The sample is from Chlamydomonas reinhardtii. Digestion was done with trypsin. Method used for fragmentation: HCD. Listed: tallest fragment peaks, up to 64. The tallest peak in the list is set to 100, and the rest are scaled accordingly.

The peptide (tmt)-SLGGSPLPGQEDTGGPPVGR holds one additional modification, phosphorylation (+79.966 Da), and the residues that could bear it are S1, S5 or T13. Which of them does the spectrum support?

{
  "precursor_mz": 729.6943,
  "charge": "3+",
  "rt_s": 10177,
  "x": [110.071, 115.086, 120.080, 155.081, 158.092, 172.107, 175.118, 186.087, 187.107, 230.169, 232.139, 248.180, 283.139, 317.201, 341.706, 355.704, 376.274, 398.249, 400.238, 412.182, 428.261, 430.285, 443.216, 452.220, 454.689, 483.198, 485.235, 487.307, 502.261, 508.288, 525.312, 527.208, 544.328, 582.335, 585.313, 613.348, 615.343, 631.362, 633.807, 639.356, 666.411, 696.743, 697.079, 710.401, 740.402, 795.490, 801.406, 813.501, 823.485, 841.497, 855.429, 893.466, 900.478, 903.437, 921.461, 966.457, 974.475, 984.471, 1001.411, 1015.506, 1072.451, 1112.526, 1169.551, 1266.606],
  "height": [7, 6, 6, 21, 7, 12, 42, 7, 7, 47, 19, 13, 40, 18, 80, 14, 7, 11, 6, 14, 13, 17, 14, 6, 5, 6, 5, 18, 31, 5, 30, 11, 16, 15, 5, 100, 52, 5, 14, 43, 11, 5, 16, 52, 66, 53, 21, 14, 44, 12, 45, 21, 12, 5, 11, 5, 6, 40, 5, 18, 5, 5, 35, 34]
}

The modification sits at S5, so the peptide is (tmt)-SLGGS(ph)PLPGQEDTGGPPVGR. The ions b1+ at 317.201, b2+ at 430.285 and b3+ at 487.307 fit S5 and not S1. S5 fits y8+ at 740.402, y9+ at 855.429 and y10+ at 984.471; the alternative, T13, fails to.

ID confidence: 99%
Fragment ions: b5-H3PO4+ 613.348 | y8+ 740.402 | b6-H3PO4+ 710.401 | tag ion 230.169 | y9+ 855.429 | b7-H3PO4+ 823.485 | y7+ 639.356 | y1+ 175.118 | int. PGQ 283.139 | y10+ 984.471 | y12+ 1169.551 | y13+ 1266.606 | y5+ 525.312 | int. PG 155.081 | a7+ 893.466 | y2+ 232.139 | b3+ 487.307 | b1+ 317.201 | b2+ 430.285 | b4+ 544.328 | y6+ 582.335 | int. PGQE 412.182 | y13++ 633.807 | y4+ 428.261 | int. PGQED 527.208 | b7+ 921.461 | y1-NH3+ 158.092 | int. GQ 186.087 | y10-H2O+ 966.457 | y5-NH3+ 508.288 | y11+ 1112.526